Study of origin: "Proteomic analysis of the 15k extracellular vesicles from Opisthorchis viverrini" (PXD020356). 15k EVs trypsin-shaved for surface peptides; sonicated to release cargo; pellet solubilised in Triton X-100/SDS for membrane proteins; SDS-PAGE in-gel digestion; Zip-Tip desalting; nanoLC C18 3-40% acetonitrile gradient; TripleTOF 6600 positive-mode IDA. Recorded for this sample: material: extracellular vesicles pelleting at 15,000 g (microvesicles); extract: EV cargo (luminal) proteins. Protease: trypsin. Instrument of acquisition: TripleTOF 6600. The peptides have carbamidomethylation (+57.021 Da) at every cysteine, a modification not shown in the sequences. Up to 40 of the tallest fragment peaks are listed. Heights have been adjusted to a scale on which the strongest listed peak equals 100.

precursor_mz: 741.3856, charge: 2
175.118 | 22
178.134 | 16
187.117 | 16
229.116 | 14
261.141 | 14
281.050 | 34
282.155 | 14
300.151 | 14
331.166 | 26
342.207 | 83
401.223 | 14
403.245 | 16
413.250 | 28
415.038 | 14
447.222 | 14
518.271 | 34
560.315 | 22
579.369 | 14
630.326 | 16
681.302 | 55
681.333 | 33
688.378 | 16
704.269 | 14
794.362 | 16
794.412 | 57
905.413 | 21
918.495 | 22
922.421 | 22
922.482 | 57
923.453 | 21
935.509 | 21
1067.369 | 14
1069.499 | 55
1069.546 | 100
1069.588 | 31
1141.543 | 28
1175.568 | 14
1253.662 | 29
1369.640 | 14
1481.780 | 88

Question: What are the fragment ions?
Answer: 175.118: y1, 229.116: b2, 342.207: b3, 413.250: b4, 518.271: y4, 560.315: b5, 681.333: y5, 688.378: b6, 794.412: y6, 922.482: y7, 1069.546: y8, 1253.662: y10, 1481.780: precursor

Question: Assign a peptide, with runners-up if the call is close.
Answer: LDLAFQLYDIDR
Conf.: 99%
Close rivals: none

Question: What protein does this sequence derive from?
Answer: EF-hand domain-containing protein (T265_13704, A0A074ZX00), residues 165 to 176; it is shared, with other genes numbering 1.

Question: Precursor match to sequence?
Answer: Calc. m/z 741.3854, error +0.3 ppm.

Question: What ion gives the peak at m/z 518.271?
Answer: That peak, m/z 518.271, is y4: the last 4 residues (DIDR), charge 1+.

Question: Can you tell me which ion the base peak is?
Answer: You are looking at y8 at m/z 1069.546, which corresponds to the last 8 residues (FQLYDIDR), charge 1+.